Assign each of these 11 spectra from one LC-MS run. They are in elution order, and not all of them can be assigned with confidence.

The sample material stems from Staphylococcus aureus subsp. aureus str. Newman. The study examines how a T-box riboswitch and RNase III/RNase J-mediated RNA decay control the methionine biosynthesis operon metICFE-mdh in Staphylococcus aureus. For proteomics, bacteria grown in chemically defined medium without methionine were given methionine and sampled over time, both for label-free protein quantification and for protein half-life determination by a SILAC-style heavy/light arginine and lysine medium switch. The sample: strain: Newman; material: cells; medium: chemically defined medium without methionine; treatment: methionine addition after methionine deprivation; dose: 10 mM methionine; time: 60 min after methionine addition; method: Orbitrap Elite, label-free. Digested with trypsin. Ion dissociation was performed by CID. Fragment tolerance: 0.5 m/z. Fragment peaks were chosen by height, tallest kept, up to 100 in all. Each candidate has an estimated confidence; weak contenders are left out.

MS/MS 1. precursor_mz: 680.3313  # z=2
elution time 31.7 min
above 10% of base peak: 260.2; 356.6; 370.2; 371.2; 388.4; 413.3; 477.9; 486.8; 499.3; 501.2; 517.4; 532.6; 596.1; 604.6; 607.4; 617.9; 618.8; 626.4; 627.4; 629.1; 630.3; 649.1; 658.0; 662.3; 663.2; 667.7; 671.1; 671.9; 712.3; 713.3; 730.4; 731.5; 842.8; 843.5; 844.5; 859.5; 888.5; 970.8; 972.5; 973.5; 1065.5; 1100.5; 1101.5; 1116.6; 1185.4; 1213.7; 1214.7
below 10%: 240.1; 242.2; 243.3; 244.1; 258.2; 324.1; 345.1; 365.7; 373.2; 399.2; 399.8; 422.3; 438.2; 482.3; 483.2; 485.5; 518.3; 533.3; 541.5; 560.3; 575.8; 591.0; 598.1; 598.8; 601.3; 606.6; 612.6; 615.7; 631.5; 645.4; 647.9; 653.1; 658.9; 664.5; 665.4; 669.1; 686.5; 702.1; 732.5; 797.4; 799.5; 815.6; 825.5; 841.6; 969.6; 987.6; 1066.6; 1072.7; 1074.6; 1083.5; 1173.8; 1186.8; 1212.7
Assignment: M(ox)NE(-h2o)QQTIEQIK
Confidence in the match: 55%
Interpreted peaks: 260.2 = y2 +IK, 388.4 = y3 +Q, 517.4 = y4 +E, 630.3 = y5 +I, 731.5 = y6 +T, 859.5 = y7 +Q, 987.6 = y8 +Q, 1212.7 = y10 +NE(-h2o), 373.2 = b3 +M(ox)NE(-h2o), 501.2 = b4 +Q, 730.4 = b6 +QT, 843.5 = b7 +I, 972.5 = b8 +E, 1100.5 = b9 +Q, 1213.7 = b10 +I, 242.2 = y2-18, 499.3 = y4-18, 841.6 = y7-18, 969.6 = y8-18, 244.1 = b2-18, 483.2 = b4-18, 712.3 = b6-18, 825.5 = b7-18, 1083.5 = b9-17, 345.1 = a3, 601.3 = a5, 671.1 = parent-18^2+, 518.3 = y4 isotope, 631.5 = y5 isotope, 732.5 = y6 isotope, 844.5 = b7 isotope, 973.5 = b8 isotope, 1101.5 = b9 isotope, 1214.7 = b10 isotope

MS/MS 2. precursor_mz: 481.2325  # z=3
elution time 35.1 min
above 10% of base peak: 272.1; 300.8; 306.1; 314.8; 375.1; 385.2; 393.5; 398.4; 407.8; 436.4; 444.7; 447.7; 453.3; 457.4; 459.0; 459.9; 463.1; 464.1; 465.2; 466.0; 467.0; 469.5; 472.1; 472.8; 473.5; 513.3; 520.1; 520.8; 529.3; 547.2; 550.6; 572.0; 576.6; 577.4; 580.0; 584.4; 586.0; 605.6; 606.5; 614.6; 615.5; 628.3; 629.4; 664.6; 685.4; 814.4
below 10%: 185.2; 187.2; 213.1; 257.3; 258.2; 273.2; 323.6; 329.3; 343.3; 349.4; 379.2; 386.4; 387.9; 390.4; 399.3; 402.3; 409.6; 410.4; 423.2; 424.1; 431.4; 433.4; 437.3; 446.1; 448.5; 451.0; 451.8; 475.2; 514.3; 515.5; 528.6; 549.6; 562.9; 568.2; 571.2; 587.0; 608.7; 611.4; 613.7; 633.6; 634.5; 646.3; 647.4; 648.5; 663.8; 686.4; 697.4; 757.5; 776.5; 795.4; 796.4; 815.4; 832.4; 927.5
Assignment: (cam)-GHGGYVGEDQIPR
Confidence in the match: 45%
Other possibilities: GH(cam)GGYVGEDQIPR (10%)
The peaks do not settle the modification site.
Interpreted peaks for the first candidate: 272.1 = y2 +PR, 385.2 = y3 +I, 513.3 = y4 +Q, 628.3 = y5 +D, 379.2 = y6^2+ +E, 814.4 = y7 +G, 457.4 = y8^2+ +V, 664.6 = y12^2+, 685.4 = b7, 343.3 = b7^2+, 465.2 = b9^2+ +ED, 529.3 = b10^2+ +Q, 586.0 = b11^2+ +I, 634.5 = b12^2+ +P, 314.8 = b6^2+ or y5^2+, 407.8 = b8^2+ or y7^2+, 386.4 = y3 isotope, 514.3 = y4 isotope, 629.4 = y5 isotope, 686.4 = b7 isotope, 815.4 = y7 isotope

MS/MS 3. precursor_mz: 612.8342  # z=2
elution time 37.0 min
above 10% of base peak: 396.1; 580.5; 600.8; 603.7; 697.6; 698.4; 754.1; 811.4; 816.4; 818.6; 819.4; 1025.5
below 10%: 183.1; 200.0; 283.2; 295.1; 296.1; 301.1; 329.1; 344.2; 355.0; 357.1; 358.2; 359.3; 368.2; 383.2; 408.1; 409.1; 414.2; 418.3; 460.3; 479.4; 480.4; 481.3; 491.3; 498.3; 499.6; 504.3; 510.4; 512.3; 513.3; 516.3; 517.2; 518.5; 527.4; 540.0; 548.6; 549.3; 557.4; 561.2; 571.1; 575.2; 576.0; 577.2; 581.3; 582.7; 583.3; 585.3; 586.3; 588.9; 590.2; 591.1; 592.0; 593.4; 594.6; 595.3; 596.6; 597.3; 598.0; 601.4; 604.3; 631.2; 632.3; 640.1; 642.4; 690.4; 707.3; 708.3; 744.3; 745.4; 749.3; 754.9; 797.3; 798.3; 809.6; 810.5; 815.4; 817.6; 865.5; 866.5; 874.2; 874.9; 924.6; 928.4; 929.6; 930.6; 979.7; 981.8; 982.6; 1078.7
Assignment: (cam)-AATIIDAEHVK
Confidence in the match: 55%
Interpreted peaks: 383.2 = y3 +HVK, 512.3 = y4 +E, 583.3 = y5 +A, 698.4 = y6 +D, 811.4 = y7 +I, 924.6 = y8 +I, 1025.5 = y9 +T, 200.0 = b2 +(cam)-AA, 301.1 = b3 +T, 414.2 = b4 +I, 527.4 = b5 +I, 642.4 = b6 +D, 283.2 = b3-18, 396.1 = b4-18, 603.7 = parent-18^2+

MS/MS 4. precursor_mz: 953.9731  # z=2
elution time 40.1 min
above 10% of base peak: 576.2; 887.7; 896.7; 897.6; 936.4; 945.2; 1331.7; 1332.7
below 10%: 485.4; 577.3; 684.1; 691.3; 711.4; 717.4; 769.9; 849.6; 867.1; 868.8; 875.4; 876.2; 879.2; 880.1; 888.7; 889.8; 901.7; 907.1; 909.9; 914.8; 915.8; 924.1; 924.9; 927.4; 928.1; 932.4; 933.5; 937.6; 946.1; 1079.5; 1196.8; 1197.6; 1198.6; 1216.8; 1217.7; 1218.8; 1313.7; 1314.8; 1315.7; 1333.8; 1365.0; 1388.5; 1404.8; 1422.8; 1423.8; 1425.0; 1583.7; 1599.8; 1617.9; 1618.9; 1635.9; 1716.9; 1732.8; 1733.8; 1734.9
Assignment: N(deam)GVGRPEGIVVHDTANDR
Confidence in the match: 98%
PTMs: deamidation on N1 | Calculated monoisotopic mass: 1905.9293 Da | Error: +1.2 ppm | Matched intensity: 69% | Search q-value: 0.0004 | Residues whose order the peaks leave open: G2-R5, P6-E7, G8-H12, T14-D17
Interpreted peaks: 576.2 = y5, 691.3 = y6 +D, 1196.8 = y11, 1422.8 = y13 +PE, 896.7 = y17^2+, 485.4 = b5, 711.4 = b7 +PE, 1216.8 = b12, 1331.7 = b13 +D, 1732.8 = b17, 867.1 = b17^2+, 1618.9 = y15-17, 887.7 = y17-18^2+, 1313.7 = b13-18, 1314.8 = b13-17, 1599.8 = b16-18, 945.2 = parent-18^2+, 577.3 = y5 isotope, 1197.6 = y11 isotope, 1217.7 = b12 isotope, 1315.7 = b13-17 isotope, 1332.7 = b13 isotope, 1733.8 = b17 isotope

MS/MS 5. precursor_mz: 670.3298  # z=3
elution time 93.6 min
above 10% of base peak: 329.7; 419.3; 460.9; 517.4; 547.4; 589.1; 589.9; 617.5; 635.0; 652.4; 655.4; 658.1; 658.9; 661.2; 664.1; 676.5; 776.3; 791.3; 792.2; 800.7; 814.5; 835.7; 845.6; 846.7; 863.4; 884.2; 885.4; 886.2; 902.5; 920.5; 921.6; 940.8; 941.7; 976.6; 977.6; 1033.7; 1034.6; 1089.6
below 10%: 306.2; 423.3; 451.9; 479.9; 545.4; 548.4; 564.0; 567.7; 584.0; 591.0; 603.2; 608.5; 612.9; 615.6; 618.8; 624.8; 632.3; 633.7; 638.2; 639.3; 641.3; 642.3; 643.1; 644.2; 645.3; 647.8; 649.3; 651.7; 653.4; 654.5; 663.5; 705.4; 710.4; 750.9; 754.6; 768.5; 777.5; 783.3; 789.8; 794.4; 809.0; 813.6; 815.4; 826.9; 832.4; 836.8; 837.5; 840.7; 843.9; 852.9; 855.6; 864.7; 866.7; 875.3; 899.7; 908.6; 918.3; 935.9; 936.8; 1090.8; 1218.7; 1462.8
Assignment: no reliable match

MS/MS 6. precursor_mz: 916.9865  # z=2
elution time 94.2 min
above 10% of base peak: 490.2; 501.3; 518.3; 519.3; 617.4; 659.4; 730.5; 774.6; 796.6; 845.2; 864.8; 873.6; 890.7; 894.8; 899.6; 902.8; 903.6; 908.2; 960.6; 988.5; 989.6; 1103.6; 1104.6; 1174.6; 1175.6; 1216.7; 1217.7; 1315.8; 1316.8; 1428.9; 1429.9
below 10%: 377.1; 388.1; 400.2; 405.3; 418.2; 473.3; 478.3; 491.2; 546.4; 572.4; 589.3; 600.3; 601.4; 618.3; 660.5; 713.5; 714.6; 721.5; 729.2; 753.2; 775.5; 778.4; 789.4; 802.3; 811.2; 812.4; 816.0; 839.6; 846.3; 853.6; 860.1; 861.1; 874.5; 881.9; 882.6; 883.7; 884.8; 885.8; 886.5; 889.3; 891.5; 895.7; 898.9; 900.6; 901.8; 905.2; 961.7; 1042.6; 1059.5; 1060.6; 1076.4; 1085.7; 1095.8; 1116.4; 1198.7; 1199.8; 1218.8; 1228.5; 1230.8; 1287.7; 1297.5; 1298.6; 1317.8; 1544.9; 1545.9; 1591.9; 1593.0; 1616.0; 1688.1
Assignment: (cam)-SPYIVLDDVDIKEAAK
Confidence in the match: 70%
Interpreted peaks: 418.2 = y4, 546.4 = y5 +K, 659.4 = y6 +I, 774.6 = y7 +D, 873.6 = y8 +V, 988.5 = y9 +D, 1103.6 = y10 +D, 1216.7 = y11 +L, 1315.8 = y12 +V, 1428.9 = y13 +I, 1591.9 = y14 +Y, 796.6 = y14^2+, 845.2 = y15^2+ +P, 405.3 = b3 +(cam)-SPY, 518.3 = b4 +I, 617.4 = b5 +V, 730.5 = b6 +L, 960.6 = b8 +DD, 1059.5 = b9 +V, 1174.6 = b10 +D, 1287.7 = b11 +I, 1544.9 = b13 +KE, 400.2 = y4-18, 1085.7 = y10-18, 1198.7 = y11-18, 501.3 = b4-17, 589.3 = a5, 908.2 = parent-18^2+, 519.3 = b4 isotope, 618.3 = b5 isotope, 660.5 = y6 isotope, 775.5 = y7 isotope, 874.5 = y8 isotope, 961.7 = b8 isotope, 989.6 = y9 isotope, 1060.6 = b9 isotope, 1104.6 = y10 isotope, 1175.6 = b10 isotope, 1199.8 = y11-18 isotope, 1217.7 = y11 isotope, 1316.8 = y12 isotope, 1429.9 = y13 isotope, 1545.9 = b13 isotope, 1593.0 = y14 isotope

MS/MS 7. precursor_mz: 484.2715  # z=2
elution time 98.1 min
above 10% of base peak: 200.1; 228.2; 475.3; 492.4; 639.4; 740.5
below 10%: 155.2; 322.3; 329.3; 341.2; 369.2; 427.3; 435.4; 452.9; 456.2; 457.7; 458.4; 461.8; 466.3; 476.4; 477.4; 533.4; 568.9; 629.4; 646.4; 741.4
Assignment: (cam)-GITFGLFR
Confidence in the match: 70%
Interpreted peaks: 322.3 = y2 +FR, 435.4 = y3 +L, 492.4 = y4 +G, 639.4 = y5 +F, 740.5 = y6 +T, 228.2 = b2 +(cam)-GI, 329.3 = b3 +T, 646.4 = b6 +FGL, 458.4 = b4-18, 200.1 = a2, 475.3 = parent-18^2+, 741.4 = y6 isotope

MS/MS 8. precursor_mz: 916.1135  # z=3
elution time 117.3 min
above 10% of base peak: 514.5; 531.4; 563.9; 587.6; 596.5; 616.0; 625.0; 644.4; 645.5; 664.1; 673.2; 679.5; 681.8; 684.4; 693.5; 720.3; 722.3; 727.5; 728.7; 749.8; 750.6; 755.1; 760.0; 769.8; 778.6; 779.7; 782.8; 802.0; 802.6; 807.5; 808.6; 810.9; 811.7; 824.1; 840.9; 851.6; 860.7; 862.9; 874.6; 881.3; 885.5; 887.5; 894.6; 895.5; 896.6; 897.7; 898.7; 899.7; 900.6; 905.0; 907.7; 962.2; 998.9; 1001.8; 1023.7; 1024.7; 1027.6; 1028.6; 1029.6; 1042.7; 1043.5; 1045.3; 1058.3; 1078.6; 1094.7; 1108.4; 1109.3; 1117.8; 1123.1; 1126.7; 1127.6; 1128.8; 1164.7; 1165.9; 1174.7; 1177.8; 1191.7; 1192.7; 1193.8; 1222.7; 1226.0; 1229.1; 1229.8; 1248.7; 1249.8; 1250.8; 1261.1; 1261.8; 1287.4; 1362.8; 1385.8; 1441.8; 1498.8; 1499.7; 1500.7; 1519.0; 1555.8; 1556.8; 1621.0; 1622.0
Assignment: YK(cam)ADESYLVGSDLGPAESYLNIER
Confidence in the match: 25%
Other possibilities: (cam)-YKADESYLVGSDLGPAESYLNIER (20%); YKAD(cam)ESYLVGSDLGPAESYLNIER (15%); YKADE(cam)SYLVGSDLGPAESYLNIER (15%)
The peaks do not settle the modification site.
Interpreted peaks for the first candidate: 531.4 = y4, 644.4 = y5 +L, 807.5 = y6 +Y, 894.6 = y7 +S, 1023.7 = y8 +E, 1094.7 = y9 +A, 1191.7 = y10 +P, 596.5 = y10^2+, 1248.7 = y11 +G, 625.0 = y11^2+, 1621.0 = y15, 810.9 = y15^2+, 860.7 = y16^2+ +V, 998.9 = y18^2+ +YL, 1027.6 = b8, 514.5 = b8^2+, 1126.7 = b9 +V, 563.9 = b9^2+, 1385.8 = b12 +GSD, 693.5 = b12^2+, 1498.8 = b13 +L, 1555.8 = b14 +G, 778.6 = b14^2+, 1165.9 = b21^2+, 645.5 = y5 isotope, 895.5 = y7 isotope, 1024.7 = y8 isotope, 1028.6 = b8 isotope, 1127.6 = b9 isotope, 1192.7 = y10 isotope, 1249.8 = y11 isotope, 1499.7 = b13 isotope, 1556.8 = b14 isotope, 1622.0 = y15 isotope

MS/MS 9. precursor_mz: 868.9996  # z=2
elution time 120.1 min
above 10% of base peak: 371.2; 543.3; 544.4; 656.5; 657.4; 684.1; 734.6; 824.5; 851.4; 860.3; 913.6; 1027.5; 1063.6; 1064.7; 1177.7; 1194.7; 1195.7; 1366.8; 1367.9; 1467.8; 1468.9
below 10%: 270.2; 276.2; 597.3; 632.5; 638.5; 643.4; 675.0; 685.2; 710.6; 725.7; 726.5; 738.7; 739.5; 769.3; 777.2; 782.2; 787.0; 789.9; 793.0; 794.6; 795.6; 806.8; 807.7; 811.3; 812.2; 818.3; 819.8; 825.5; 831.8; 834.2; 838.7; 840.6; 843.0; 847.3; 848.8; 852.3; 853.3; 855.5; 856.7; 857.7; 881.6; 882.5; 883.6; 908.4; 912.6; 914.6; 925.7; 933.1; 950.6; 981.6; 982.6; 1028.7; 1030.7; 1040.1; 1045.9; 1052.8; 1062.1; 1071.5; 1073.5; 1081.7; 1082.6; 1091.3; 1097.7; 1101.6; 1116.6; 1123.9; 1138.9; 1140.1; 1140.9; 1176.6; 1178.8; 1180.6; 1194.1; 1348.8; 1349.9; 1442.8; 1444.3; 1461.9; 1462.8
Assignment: (cam)-VITPELNGSILPGITR
Confidence in the match: 70%
Interpreted peaks: 276.2 = y2 +TR, 543.3 = y5 +PGI, 656.5 = y6 +L, 769.3 = y7 +I, 913.6 = y9 +GS, 1027.5 = y10 +N, 1366.8 = y13 +PEL, 684.1 = y13^2+, 1467.8 = y14 +T, 734.6 = y14^2+, 270.2 = b2 +(cam)-VI, 371.2 = b3 +T, 597.3 = b5 +PE, 710.6 = b6 +L, 824.5 = b7 +N, 881.6 = b8 +G, 1081.7 = b10 +SI, 1194.7 = b11 +L, 1461.9 = b14 +PGI, 638.5 = y6-18, 1349.9 = y13-17, 725.7 = y14-18^2+, 950.6 = b9-18, 1063.6 = b10-18, 1176.6 = b11-18, 1177.7 = b11-17, 860.3 = parent-18^2+, 544.4 = y5 isotope, 657.4 = y6 isotope, 825.5 = b7 isotope, 914.6 = y9 isotope, 1064.7 = b10-18 isotope, 1178.8 = b11-17 isotope, 1195.7 = b11 isotope, 1367.9 = y13 isotope, 1462.8 = b14 isotope, 1468.9 = y14 isotope

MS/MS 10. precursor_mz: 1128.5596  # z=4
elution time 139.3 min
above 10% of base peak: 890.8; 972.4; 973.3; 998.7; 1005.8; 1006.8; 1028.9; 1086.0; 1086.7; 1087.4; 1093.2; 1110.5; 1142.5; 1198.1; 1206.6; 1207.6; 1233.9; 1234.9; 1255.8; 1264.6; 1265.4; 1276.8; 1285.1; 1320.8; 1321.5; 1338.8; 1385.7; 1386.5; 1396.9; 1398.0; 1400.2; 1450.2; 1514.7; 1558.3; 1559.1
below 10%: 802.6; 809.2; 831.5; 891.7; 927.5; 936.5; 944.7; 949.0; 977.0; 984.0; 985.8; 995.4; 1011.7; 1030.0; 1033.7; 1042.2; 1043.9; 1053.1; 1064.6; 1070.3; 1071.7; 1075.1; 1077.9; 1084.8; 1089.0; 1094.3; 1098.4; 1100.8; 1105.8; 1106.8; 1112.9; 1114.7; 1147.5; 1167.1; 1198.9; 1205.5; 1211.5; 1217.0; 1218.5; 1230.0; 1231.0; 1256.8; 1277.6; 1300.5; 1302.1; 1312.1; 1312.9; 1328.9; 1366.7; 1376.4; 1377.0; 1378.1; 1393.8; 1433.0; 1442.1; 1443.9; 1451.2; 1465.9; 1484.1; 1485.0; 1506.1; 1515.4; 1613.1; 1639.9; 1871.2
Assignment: SVQALANHAIDLYSEEEIDELN(deam)IYYSHYVSVLENKPTSR
Confidence in the match: 60%
Other possibilities: SVQALANHAIDLYSEEEIDELNIYYSHYVSVLEN(deam)KPTSR (5%)
The peaks do not settle the modification site.
Interpreted peaks for the first candidate: 831.5 = y7, 944.7 = y8 +L, 1043.9 = y9 +V, 1230.0 = y11 +VS, 809.2 = y14^2+ +SHY, 890.8 = y15^2+ +Y, 972.4 = y16^2+ +Y, 1028.9 = y17^2+ +I, 1264.6 = y21^2+, 1321.5 = y22^2+ +I, 1385.7 = y23^2+ +E, 1450.2 = y24^2+ +E, 1514.7 = y25^2+ +E, 1558.3 = y26^2+ +S, 1639.9 = y27^2+ +Y, 1005.8 = b10, 1233.9 = b12 +DL, 1396.9 = b13 +Y, 1613.1 = b15 +SE, 1871.2 = b17 +EE, 1114.7 = b20^2+ +IDE, 1255.8 = y21-18^2+, 1465.9 = b14-18, 1207.6 = y20^2+ or y30^3+, 1006.8 = b10 isotope, 1231.0 = y11 isotope, 1234.9 = b12 isotope, 1398.0 = b13 isotope

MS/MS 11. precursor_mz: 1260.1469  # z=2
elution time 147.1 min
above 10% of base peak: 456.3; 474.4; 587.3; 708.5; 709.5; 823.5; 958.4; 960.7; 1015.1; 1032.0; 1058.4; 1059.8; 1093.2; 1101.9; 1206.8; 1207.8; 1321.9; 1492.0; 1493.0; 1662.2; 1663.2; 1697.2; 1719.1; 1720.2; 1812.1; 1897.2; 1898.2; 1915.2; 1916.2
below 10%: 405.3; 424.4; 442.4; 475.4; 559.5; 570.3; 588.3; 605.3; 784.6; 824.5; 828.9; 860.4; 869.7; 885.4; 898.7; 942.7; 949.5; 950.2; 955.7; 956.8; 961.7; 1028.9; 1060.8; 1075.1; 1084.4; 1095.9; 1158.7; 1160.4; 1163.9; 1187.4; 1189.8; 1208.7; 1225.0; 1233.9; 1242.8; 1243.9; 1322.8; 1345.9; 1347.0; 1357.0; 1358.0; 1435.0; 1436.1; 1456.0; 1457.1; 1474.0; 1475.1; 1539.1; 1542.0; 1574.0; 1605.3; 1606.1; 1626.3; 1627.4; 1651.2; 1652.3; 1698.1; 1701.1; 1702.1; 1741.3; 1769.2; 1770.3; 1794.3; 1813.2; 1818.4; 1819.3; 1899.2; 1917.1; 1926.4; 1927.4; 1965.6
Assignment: (cam)-FLSSLPVGGIGLDFVHDNGYNLK
Confidence in the match: 35%
Other possibilities: (cam)-FLSSLPVGGLGLDFVHDNGYNLK (35%)
Leucine and isoleucine cannot be told apart here.
Interpreted peaks for the first candidate: 708.5 = y6, 823.5 = y7 +D, 960.7 = y8 +H, 1059.8 = y9 +V, 1206.8 = y10 +F, 1321.9 = y11 +D, 1435.0 = y12 +L, 1492.0 = y13 +G, 1662.2 = y15 +GI, 1719.1 = y16 +G, 860.4 = y16^2+, 1915.2 = y18 +PV, 958.4 = y18^2+, 1058.4 = y20^2+ +SL, 1101.9 = y21^2+ +S, 1028.9 = b10, 1697.2 = b16, 1812.1 = b17 +D, 942.7 = y8-18, 1189.8 = y10-17, 1474.0 = y13-18, 1701.1 = y16-18, 1897.2 = y18-18, 474.4 = b4-18, 1542.0 = b15-18, 1898.2 = a18 or y18-17, 824.5 = y7 isotope, 961.7 = y8 isotope, 1060.8 = y9 isotope, 1207.8 = y10 isotope, 1322.8 = y11 isotope, 1493.0 = y13 isotope, 1663.2 = y15 isotope, 1698.1 = b16 isotope, 1720.2 = y16 isotope, 1813.2 = b17 isotope, 1916.2 = y18 isotope